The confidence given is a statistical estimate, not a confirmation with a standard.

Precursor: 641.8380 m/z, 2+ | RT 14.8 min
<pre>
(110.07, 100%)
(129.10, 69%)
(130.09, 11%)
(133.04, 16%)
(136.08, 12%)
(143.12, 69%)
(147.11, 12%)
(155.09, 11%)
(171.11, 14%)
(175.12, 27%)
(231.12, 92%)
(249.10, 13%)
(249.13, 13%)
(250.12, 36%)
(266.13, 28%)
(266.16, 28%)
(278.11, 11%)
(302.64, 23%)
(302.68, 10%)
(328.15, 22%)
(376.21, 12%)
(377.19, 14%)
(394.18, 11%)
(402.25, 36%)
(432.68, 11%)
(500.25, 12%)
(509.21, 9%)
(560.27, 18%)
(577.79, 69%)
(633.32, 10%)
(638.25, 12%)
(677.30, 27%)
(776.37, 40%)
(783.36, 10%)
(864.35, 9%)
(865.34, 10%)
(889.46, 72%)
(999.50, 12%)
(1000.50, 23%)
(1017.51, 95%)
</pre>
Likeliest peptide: KHQLVC[Carbamidomethyl]DQVR
Match confidence: 0.99
Molecular formula: C53H91N19O16S; Precursor mass error: +0.2 ppm; Intensity explained: 50%; Bond coverage: 7 of 9; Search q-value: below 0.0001; From protein: Alpha actinin sarcomeric (EmuJ_000856100, A0A068Y8Y2); Location: 635-644; Organism: Echinococcus multilocularis; Neutral mass: 1281.661 Da; Order taken from the database: C6-D7, Q8-V9
Labelled peaks:
110.07	imm. H
133.04	imm. C(cam)
175.12	y1
249.13	b2-NH3
376.21	b3-H2O
377.19	b3-NH3
402.25	y3
577.79	y9^2+
633.32	parent-NH3^2+
677.30	y5
776.37	y6
889.46	y7
999.50	y8-H2O
1000.50	y8-NH3
1017.51	y8

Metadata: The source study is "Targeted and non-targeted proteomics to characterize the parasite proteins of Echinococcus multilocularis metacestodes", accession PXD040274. The sample derives from Echinococcus multilocularis. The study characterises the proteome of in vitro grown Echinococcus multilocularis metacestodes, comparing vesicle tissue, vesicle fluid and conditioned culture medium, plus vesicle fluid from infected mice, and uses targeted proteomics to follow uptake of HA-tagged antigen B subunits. Recorded for this sample: material: metacestode vesicle tissue; method: nanoLC C18, Q Exactive, data-dependent label-free. The proteins had been digested by trypsin. Ions fragmented via HCD.